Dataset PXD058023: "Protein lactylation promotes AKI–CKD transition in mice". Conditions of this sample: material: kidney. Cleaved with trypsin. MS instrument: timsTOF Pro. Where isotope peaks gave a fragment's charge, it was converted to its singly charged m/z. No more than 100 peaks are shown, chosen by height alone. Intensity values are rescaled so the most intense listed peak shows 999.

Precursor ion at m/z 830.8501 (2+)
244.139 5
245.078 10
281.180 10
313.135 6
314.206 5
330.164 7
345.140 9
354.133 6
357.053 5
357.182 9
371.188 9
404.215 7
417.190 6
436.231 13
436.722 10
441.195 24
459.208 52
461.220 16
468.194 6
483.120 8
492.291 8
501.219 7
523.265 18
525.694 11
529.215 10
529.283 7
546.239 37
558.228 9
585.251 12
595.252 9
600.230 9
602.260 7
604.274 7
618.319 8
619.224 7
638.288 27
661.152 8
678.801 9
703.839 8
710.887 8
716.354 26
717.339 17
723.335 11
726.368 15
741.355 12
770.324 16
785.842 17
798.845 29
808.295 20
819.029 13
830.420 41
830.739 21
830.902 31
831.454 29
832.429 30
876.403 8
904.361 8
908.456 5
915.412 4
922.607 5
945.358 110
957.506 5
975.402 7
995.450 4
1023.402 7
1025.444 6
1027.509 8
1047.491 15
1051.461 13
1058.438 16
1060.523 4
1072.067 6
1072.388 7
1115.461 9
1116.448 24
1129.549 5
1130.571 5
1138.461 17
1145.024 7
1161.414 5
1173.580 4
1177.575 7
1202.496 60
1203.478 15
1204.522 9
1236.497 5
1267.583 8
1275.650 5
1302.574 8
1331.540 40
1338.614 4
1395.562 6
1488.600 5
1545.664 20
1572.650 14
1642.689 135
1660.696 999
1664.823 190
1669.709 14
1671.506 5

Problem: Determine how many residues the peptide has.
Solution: Peptide length = 14 residues.

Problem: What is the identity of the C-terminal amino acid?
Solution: Residue: arginine (R).

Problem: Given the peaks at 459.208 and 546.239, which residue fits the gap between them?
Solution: The spacing comes out at 87.031. That corresponds to serine (S), residue mass 87.032.

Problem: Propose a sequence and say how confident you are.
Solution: DK(+86.04)ESGIC(+57.02)M(+15.99)DSGGFR, good

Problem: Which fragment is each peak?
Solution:
mz,ion
313.135,b2-NH3
330.164,b2
436.231,y4
441.195,b3-H2O
459.208,b3
523.265,y5
529.215,b4-NH3
546.239,b4
558.228,y10^2
585.251,b5-H2O
638.288,y6
716.354,b6
945.358,y8
1023.402,b8
1051.461,y10-CH4SO
1058.438,y9
1115.461,y10
1138.461,b9
1202.496,y11
1331.540,y12
1545.664,y13
1660.696,p